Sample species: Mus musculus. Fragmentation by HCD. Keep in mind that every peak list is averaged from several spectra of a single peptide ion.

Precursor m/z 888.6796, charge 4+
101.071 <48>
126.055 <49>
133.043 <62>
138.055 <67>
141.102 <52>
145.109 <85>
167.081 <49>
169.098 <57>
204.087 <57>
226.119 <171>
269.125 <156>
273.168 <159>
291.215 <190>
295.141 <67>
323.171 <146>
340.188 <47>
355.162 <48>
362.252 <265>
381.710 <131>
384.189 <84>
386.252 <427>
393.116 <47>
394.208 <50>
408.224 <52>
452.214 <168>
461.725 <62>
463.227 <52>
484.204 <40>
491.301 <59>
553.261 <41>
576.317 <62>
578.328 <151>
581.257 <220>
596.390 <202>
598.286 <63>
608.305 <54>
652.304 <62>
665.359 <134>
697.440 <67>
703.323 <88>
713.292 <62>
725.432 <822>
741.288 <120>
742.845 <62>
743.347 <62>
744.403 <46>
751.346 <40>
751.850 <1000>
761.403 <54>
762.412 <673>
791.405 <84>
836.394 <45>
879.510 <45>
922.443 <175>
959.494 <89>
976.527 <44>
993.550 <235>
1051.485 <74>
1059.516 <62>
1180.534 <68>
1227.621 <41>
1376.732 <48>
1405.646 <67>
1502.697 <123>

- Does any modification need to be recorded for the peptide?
  Yes. Reportable: an iTRAQ 4-plex tag on the N-terminus, phosphorylation on S14, carbamidomethylation on C24 and an iTRAQ 4-plex tag on K30.

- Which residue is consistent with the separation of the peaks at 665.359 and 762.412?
  Between the peaks lies a gap of 97.053, matching proline (P), for which the residue mass is 97.053.

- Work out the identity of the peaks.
  101.071 → Q immonium
133.043 → C(cam) immonium
141.102 → internal-PA-CO
145.109 → tag ion
169.098 → internal-PA
226.119 → internal-PQ
269.125 → internal-PGN
273.168 → b1
291.215 → y1
323.171 → internal-PQP
340.188 → internal-PLE
355.162 → internal-PQE
362.252 → y2
381.710 → y6²⁺
384.189 → internal-PTGQ
386.252 → b2
393.116 → internal-S[Phospho]PQ
394.208 → internal-PQPA
452.214 → internal-PPQE
461.725 → y7²⁺
484.204 → internal-PQEE
578.328 → y4
581.257 → internal-PPQEE
596.390 → b4
608.305 → internal-PLEPGN
665.359 → y5
697.440 → a5
703.323 → y11²⁺
725.432 → b5
741.288 → internal-PPQEEC[Carbamidomethyl]
742.845 → y12-H2O²⁺
743.347 → y12-H2O²⁺+i
744.403 → y6-H2O
751.850 → y12²⁺
762.412 → y6
879.510 → b7
922.443 → y7
976.527 → b8-NH3
993.550 → b8
1051.485 → y8
1180.534 → y9
1376.732 → b12
1405.646 → y11
1502.697 → y12

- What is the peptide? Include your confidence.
  1. [iTRAQ4plex]-QLPLEPGNPTGQIS[Phospho]PQPAPPQEEC[Carbamidomethyl]PSSEAK[iTRAQ4plex]	confident, 98%

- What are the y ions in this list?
  y1, y2, y4, y5, y6, y7, y8, y9, y11 and y12.